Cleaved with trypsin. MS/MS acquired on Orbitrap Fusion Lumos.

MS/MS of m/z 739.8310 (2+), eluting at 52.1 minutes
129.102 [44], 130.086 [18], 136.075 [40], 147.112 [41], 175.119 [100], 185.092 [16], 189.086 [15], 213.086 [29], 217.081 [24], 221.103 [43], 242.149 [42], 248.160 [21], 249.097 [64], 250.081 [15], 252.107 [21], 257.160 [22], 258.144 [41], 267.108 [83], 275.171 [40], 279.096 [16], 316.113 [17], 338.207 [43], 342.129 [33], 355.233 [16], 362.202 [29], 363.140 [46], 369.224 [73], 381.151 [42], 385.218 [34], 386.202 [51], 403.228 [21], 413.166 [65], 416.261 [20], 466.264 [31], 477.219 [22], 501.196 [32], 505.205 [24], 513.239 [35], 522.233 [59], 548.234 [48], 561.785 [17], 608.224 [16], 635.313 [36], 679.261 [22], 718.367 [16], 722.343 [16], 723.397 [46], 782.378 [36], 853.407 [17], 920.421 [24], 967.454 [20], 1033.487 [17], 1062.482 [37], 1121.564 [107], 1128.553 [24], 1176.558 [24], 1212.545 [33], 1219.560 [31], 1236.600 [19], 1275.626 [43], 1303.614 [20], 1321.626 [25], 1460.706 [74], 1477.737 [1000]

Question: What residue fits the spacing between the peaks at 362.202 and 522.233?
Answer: The two peaks differ by 160.031; this matches cysteine (C) with carbamidomethylation, residue mass 160.031.

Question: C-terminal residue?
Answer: K = lysine.

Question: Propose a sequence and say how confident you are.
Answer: EHNMNAFLC[Carbamidomethyl]NTK
ID confidence: 99%
Could also be: -

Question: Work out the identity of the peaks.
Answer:
* 267.108 = b2
* 249.097 = b2-H2O
* 522.233 = y4
* 363.140 = b3-H2O
* 129.102 = y1-H2O
* 381.151 = b3
* 147.112 = y1
* 635.313 = y5
* 782.378 = y6
* 1212.545 = y10
* 362.202 = y3
* 505.205 = y4-NH3
* 679.261 = b6-H2O
* 248.160 = y2
* 967.454 = y8
* 130.086 = y1-NH3
* 608.224 = b5-H2O